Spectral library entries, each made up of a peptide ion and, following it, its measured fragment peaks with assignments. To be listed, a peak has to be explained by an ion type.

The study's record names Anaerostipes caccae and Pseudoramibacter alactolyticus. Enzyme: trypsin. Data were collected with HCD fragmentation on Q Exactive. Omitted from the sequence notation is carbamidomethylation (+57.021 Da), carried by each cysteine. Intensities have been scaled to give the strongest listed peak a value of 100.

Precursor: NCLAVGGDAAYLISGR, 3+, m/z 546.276
136.076 74 Imm-Y
143.117 11 internal-AV-28
158.092 6 y1-17
171.112 9 internal-AV
175.119 8 y1
230.076 12 internal-GGD
232.140 9 y2
235.107 4 internal-AY
247.084 4 a2
249.159 15 internal-YL-28
275.080 25 b2
277.154 8 internal-YL
302.147 6 y3-17
319.172 34 y3
388.163 28 b3
415.234 5 y4-17
432.256 100 y4
442.177 6 b4-17
459.201 38 b4
558.271 14 b5
708.403 60 y6
779.438 21 y7
787.347 18 b8
929.412 8 b10
ID confidence: high, 99%

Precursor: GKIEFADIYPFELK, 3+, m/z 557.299
120.080 12 Imm-F
129.102 30 y1-18
130.086 4 y1-17
136.076 100 Imm-Y
147.112 12 y1
186.124 13 b2
217.133 15 internal-PF-28
245.129 17 internal-PF
260.197 8 y2
277.120 7 internal-EF
317.185 20 y5^2
334.138 6 internal-FAD
371.229 18 y3-18
374.171 35 internal-PFE
428.248 6 b4
487.258 9 internal-PFEL
536.307 9 y4
615.353 7 y5-18
628.345 10 b6-18
633.360 74 y5
761.386 48 b7
796.431 21 y6
874.466 18 b8
ID confidence: high, 99%

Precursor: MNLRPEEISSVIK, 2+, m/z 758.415
129.102 93 y1-18
130.086 46 y1-17
147.113 100 y1
199.109 13 internal-PE-28
209.093 14 internal-PE-18
227.102 18 internal-PE
228.136 17 internal-NL
242.186 14 y2-18
260.197 70 y2
435.713 11 b7^2
492.254 24 b8^2
515.278 25 b4
570.272 19 b10-18^2
749.909 18 prec-17^2
870.410 40 b7
983.491 18 b8
1001.541 21 y9
1070.513 22 b9
1139.548 53 b10-18
1157.567 62 b10
1228.637 63 a11
1256.629 97 b11
1369.717 46 b12
ID confidence: high, 99%

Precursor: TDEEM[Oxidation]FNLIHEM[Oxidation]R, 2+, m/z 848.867
120.080 81 Imm-F
175.118 98 y1
217.081 92 b2
341.218 30 internal-NLI
346.125 62 b3
387.199 42 y3-64
451.198 40 y3
475.169 42 b4
524.257 100 y4-64
588.256 81 y4
637.341 60 y5-64
816.872 68 prec-64^2
864.468 58 y7-64
928.469 72 y7
996.402 34 b8
1075.534 59 y8
1158.571 31 y9-64
ID confidence: high, 99%

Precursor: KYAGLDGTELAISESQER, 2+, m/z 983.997
235.107 19 internal-YA
292.166 23 b2
363.200 20 b3
519.253 26 y4
533.308 27 b5
648.327 31 b6
735.333 46 y6
848.410 43 y7
919.453 64 y8
974.985 28 prec-18^2
1032.532 37 y9
1161.581 66 y10
1319.646 100 y12
1434.663 62 y13
1604.760 82 y15
1838.840 40 y17
ID confidence: high, 99%